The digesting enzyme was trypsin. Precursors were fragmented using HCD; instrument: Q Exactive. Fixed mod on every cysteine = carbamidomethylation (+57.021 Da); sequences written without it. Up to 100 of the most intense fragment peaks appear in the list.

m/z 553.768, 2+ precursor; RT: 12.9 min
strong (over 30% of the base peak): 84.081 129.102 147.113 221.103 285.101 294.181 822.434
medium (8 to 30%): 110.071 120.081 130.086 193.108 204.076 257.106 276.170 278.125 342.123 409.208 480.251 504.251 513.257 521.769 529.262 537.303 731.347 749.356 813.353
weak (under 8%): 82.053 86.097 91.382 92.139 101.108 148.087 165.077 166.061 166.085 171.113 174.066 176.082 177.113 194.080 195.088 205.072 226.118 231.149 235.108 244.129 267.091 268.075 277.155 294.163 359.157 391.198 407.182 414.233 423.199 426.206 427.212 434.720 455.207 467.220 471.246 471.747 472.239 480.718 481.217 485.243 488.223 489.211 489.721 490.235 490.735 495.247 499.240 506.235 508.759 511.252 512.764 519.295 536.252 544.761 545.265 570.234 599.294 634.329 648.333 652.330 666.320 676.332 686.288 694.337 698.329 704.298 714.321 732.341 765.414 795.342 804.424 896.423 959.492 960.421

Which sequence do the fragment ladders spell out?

In neutral form, the 2+ precursor at m/z 553.768 has a mass of 1105.521 Da.

Beginning at water plus a proton (19.018), read the y ions from the C-terminus:
y1 147.113: +128.095 = K
y2 294.181: +147.068 = F
y3 409.208: +115.027 = D
y4 537.303: +128.095 = K
y5 652.330: +115.027 = D
y6 765.414: +113.084 = L/I
y7 822.434: +57.020 = G
y8 959.492: +137.058 = H
Gap from the last y ion to MH+: 147.04 = M(+15.99)

With a proton (1.007) as the starting point, the b ladder from the N-terminus reads:
b2 285.101: +284.094 = maybe H + M(+15.99); order not shown
b3 342.123: +57.022 = G
b4 455.207: +113.084 = L/I
b5 570.234: +115.027 = D
b6 698.329: +128.095 = K
b7 813.353: +115.024 = D
b8 960.421: +147.068 = F
From the last b ion to the whole peptide (MH+ - H2O): 128.10 = K

The spectrum is assigned to M(+15.99)HGLDKDFK, calculated mass 1105.523 Da. Note that the steps do not separate L from I.

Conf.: high
Interpreted peaks:
m/z 84.08: imm(K-NH3)
m/z 86.10: imm(L/I)
m/z 101.11: imm(K)
m/z 110.07: imm(H)
m/z 120.08: imm(F)
m/z 129.10: y1-H2O
m/z 130.09: y1-NH3
m/z 147.11: y1
m/z 171.11: internal-GL
m/z 195.09: internal-HG
m/z 221.10: b2-CH4SO
m/z 244.13: internal-DK
m/z 257.11: a2
m/z 267.09: b2-H2O
m/z 276.17: y2-H2O
m/z 277.16: y2-NH3
m/z 278.13: b3-CH4SO
m/z 285.10: b2
m/z 294.18: y2
m/z 342.12: b3
m/z 359.16: internal-DKD
m/z 391.20: y3-H2O
m/z 407.18: b7(2+)
m/z 409.21: y3
m/z 414.23: internal-GLDK
m/z 423.20: internal-HGLD
m/z 427.21: a4
m/z 455.21: b4
m/z 471.25: y8-H2O(2+)
m/z 471.75: y8-H2O(2+) M+1
m/z 472.24: internal-LDKD
m/z 480.25: y8(2+)
m/z 480.72: b8(2+)
m/z 506.24: b5-CH4SO
m/z 519.30: y4-H2O
m/z 521.77: precursor-CH4SO(2+)
m/z 537.30: y4
m/z 544.76: precursor-H2O(2+)
m/z 545.27: precursor-H2O(2+) M+1
m/z 570.23: b5
m/z 634.33: b6-CH4SO
m/z 652.33: y5
m/z 698.33: b6
m/z 749.36: b7-CH4SO
m/z 765.41: y6
m/z 795.34: b7-H2O
m/z 804.42: y7-H2O
m/z 813.35: b7
m/z 822.43: y7
m/z 896.42: b8-CH4SO
m/z 959.49: y8
m/z 960.42: b8